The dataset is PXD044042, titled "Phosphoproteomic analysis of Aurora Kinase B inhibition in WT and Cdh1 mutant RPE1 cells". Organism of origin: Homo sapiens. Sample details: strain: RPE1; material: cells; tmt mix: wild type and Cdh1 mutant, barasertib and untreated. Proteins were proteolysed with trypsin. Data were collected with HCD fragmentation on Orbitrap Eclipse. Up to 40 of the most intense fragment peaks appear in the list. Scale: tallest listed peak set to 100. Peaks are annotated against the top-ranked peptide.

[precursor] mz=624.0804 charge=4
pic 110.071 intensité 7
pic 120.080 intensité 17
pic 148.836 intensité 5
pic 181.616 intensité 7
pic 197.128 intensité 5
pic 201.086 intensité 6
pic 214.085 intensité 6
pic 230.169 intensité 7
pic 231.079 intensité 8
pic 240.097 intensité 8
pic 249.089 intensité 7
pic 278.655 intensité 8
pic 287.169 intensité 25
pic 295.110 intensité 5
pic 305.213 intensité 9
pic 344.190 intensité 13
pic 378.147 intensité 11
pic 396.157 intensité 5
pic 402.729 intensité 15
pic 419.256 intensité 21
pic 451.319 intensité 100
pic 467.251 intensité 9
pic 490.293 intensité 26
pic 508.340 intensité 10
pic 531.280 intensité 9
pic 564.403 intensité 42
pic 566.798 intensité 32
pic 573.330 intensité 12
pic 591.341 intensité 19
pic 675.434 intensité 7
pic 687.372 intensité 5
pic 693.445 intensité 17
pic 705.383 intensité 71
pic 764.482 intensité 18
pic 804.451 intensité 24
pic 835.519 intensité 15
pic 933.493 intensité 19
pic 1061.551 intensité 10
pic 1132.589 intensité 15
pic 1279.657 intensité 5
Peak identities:
ion	m/z
y1	451.32
y2	564.40
y3	693.45
y4	764.48
y5	835.52
b1	419.26
b2	490.29
b3	591.34
b4	705.38
b5	804.45
b6	933.49
b7	1061.55
b8	1132.59
b9	1279.66
y3-H2O	675.43
b3-H2O	573.33
b4-H2O	687.37
internal AE	201.09
internal TM[Oxidation]-H2O	231.08
internal TM[Oxidation]	249.09
imm. F	120.08
intact tag	305.21
Peptide: [TMTpro]-NATNVEQAFMTM[Oxidation]AAEIK[TMTpro] (weak); [TMTpro]-NATNVEQAFM[Oxidation]TMAAEIK[TMTpro] (weak)
Too few site-determining ions to place the modification firmly.
Precursor neutral mass: 2492.292 Da